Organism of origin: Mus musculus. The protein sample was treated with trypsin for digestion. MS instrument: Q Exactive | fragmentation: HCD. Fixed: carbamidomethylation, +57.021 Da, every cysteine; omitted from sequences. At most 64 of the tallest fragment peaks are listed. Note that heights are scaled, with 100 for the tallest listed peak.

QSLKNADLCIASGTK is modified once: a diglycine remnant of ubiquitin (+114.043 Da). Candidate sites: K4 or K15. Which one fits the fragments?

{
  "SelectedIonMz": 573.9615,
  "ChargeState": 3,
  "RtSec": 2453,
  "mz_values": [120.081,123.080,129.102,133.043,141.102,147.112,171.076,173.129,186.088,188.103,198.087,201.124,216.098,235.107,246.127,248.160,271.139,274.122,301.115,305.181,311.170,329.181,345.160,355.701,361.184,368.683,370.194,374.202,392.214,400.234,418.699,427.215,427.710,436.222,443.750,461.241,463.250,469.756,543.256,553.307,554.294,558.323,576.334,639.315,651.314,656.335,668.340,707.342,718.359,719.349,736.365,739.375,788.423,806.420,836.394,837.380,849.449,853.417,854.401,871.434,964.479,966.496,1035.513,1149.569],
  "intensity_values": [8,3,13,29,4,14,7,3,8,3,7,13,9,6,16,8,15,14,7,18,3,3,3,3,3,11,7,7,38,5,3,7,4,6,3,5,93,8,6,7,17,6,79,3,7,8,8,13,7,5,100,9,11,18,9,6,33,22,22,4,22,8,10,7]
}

The location is K4: QSLK[GG]NADLCIASGTK. Evidence: y5 at 463.250, y6 at 576.334 and y7 at 736.365. Fits K4. Does not fit K15.

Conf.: 99%
Annotation:
y1-H2O 129.10
immonium C(cam) 133.04
y1 147.11
int. SL-CO 173.13
int. NA 186.09
a2 188.10
b2-H2O 198.09
int. SL 201.12
b2 216.10
int. LC-CO 246.13
y2 248.16
int. LC 274.12
int. NAD 301.12
y3 305.18
b3-H2O 311.17
b3 329.18
int. CIA 345.16
y7^2 368.68
b6-NH3^2 370.19
y4-H2O 374.20
y4 392.21
b7-H2O^2 427.22
y5 463.25
b4-H2O 553.31
b4-NH3 554.29
y6-H2O 558.32
y6 576.33
b5-NH3 668.34
y7-H2O 718.36
y7 736.37
b6-NH3 739.38
y8 849.45
b7-H2O 853.42
b7-NH3 854.40
b7 871.43
y9 964.48
b8-H2O 966.50
y10 1035.51